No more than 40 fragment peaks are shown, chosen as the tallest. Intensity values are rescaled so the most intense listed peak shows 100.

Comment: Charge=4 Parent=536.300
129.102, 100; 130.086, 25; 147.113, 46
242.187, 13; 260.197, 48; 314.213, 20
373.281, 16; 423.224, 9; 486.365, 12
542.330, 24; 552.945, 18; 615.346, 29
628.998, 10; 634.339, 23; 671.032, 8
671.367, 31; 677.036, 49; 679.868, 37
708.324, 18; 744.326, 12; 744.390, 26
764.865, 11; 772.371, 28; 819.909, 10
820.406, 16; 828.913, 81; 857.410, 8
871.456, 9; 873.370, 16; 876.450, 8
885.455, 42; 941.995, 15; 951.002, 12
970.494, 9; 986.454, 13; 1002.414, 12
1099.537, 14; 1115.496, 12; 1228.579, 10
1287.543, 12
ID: no confident match
Measured neutral mass: 2141.171 Da

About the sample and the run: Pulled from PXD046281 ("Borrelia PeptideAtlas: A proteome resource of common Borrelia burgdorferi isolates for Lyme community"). The biological source of the sample is Borreliella burgdorferi. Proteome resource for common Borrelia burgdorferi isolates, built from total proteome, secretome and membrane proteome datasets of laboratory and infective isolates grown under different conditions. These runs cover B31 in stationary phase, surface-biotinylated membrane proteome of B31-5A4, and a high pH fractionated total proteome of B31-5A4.